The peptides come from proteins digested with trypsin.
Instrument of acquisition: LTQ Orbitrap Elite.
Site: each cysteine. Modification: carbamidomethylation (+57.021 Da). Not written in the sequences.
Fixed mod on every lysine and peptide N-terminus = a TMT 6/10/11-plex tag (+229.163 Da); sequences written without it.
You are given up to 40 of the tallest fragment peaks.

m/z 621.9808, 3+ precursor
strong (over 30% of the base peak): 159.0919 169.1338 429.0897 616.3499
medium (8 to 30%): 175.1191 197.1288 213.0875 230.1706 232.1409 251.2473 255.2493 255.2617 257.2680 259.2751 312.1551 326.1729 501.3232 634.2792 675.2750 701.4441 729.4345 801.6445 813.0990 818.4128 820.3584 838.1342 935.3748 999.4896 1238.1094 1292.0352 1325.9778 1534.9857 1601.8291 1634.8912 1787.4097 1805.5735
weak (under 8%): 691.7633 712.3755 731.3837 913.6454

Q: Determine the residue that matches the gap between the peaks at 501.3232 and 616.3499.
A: They sit 115.0267 apart, and that matches aspartate (D) (residue mass 115.0269).

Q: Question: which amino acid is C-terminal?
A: It is arginine (R).

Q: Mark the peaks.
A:
175.12,y1 +R
232.14,y2 +G
634.28,y6
820.36,y7 +W
501.32,b3 +LTG
616.35,b4 +D
729.43,b5 +I
701.44,a5
159.09,immonium W
230.17,whole tag

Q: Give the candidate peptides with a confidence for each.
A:
- LTGDILSDWSEGEGR (prob. 99%)

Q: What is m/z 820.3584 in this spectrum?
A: m/z 820.3584 is identified as y7, representing the last 7 residues (WSEGEGR), charge 1+.

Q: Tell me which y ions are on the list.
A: y1, y2, y6 and y7.

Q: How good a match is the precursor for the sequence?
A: Computed m/z 621.9810, giving -0.4 ppm error.